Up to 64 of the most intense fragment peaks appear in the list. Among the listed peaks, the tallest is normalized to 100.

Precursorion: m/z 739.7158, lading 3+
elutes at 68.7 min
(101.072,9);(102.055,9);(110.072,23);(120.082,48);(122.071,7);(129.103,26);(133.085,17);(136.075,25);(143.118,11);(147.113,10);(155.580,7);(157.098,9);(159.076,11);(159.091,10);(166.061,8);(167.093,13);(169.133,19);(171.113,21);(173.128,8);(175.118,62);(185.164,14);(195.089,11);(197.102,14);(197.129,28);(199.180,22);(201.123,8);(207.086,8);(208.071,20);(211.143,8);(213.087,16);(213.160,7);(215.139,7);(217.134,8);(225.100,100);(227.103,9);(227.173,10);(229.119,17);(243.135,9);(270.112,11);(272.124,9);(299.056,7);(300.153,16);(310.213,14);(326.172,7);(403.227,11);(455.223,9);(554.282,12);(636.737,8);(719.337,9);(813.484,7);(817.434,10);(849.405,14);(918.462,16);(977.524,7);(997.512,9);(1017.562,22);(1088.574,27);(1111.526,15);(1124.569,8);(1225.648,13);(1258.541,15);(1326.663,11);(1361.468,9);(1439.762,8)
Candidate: SHPDLEVLTHGLTLWDLDR
Posterior probability: 99%
Bond coverage: 9 of 18
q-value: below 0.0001
From protein: Multifunctional 2-oxoglutarate metabolism enzyme (kgd, P9WIS5)
Protein positions: 401-419
Precursor neutral mass: 2216.126 Da
Peaks accounted for: 102.055 immonium E, 110.072 immonium H, 159.091 immonium W, 175.118 y1, 197.102 a2, 207.086 b2-H2O, 225.100 b2, 326.172 PDL internal, 403.227 y3, 554.282 PDLEV internal, 817.434 y6, 918.462 y7, 1088.574 y9, 1225.648 y10, 1326.663 y11, 1439.762 y12

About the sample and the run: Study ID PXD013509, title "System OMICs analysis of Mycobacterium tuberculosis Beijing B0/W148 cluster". organism=Mycobacterium tuberculosis. Conditions of this sample: material: cells; medium: Middlebrook 7H9 with OADC; extract: whole-cell lysate, in-gel trypsin digest. Proteolysis: trypsin. For these measurements the instrument was Q Exactive.